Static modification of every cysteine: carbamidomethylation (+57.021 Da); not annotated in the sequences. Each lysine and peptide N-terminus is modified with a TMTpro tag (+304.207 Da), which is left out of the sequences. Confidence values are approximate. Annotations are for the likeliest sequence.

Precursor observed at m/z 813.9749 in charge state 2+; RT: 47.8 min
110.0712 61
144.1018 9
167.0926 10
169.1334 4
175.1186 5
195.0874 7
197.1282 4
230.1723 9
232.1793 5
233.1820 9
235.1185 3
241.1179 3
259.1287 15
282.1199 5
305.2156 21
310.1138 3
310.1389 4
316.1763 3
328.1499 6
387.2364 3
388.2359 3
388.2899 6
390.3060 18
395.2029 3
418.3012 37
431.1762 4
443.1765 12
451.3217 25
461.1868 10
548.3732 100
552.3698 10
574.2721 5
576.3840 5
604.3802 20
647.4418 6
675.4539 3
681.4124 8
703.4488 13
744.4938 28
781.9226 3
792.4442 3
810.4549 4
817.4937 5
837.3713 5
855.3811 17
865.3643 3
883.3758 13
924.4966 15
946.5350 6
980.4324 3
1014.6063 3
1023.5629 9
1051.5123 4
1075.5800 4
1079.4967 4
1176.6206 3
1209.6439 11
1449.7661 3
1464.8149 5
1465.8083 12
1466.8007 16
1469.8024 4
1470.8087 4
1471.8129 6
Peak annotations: {"451.3217": "y1", "552.3698": "y2", "681.4124": "y3", "810.4549": "y4", "924.4966": "y5", "1023.5629": "y6", "1209.6439": "y7", "418.3012": "b1", "604.3802": "b2", "703.4488": "b3", "817.4937": "b4", "946.5350": "b5", "1075.5800": "b6", "1176.6206": "b7", "792.4442": "y4-H2O", "390.3060": "a1", "576.3840": "a2", "675.4539": "a3", "305.2156": "tag ion"}
Rank 1: IWVNEETK (confidence 0.99)
Molecular formula: C62[13C]14H121N13[15N]4O21
Calculated monoisotopic mass: 1625.9274 Da
Error: +4.8 ppm
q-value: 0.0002
From protein: Dipeptidyl peptidase 9 (DPP9, Q86TI2)
Location: 504-511
Protein's organism: Homo sapiens
Precursor neutral mass: 1625.935 Da
Stretches of unproven order: none

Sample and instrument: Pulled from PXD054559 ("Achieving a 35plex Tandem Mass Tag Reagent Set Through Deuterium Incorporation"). This one is from Homo sapiens. The sample: material: cells. Protease: trypsin. Fragmentation = HCD.